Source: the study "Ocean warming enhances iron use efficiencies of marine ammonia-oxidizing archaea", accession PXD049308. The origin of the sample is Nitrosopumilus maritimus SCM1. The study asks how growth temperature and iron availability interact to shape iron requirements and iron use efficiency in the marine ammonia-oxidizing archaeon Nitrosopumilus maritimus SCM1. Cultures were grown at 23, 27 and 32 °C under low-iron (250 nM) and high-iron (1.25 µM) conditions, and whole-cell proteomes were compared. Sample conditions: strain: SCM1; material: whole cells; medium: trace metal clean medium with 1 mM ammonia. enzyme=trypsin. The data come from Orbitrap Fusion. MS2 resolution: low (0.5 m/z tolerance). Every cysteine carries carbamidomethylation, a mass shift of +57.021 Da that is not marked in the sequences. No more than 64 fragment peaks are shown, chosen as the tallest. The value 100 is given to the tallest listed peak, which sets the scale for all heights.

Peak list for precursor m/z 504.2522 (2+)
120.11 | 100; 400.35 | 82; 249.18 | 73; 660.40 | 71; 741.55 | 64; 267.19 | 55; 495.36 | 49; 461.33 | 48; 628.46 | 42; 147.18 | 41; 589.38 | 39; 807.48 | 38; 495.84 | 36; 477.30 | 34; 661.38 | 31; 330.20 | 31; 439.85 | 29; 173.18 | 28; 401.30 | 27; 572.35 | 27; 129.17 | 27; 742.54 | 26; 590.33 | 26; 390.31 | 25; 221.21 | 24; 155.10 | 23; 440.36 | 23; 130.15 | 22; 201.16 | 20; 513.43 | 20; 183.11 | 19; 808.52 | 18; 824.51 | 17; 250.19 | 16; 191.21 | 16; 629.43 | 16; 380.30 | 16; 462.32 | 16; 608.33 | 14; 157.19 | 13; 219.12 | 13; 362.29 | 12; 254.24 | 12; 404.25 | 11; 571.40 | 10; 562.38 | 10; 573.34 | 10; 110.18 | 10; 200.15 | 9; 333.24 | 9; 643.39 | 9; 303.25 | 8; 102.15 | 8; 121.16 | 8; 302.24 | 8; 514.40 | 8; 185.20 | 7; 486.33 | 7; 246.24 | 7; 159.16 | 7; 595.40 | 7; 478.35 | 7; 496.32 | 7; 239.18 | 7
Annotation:
ion	m/z
y1	147.18
y2	333.24
y3	390.31
y4	461.33
y5	589.38
y6	660.40
y7	807.48
y7++	404.25
y8++	439.85
b2	201.16
y1-H2O	129.17
y5-NH3	572.35
y6-NH3	643.39
b2-H2O	183.11
b3-H2O	330.20
a1	102.15
a2	173.18
p-H2O++	495.36
immonium F	120.11
immonium W	159.16
y4 isotope	462.32
y5-NH3 isotope	573.34
y6 isotope	661.38
y7 isotope	808.52
Peptide candidates: {"EAFAQAGWK": "99%"}
Calculated monoisotopic mass: 1006.4872 Da | Protein match: Sulfate adenylyltransferase (sat, A9A541) | Protein positions: 175-183 | Organism: Nitrosopumilus maritimus | Precursor neutral mass: 1006.490 Da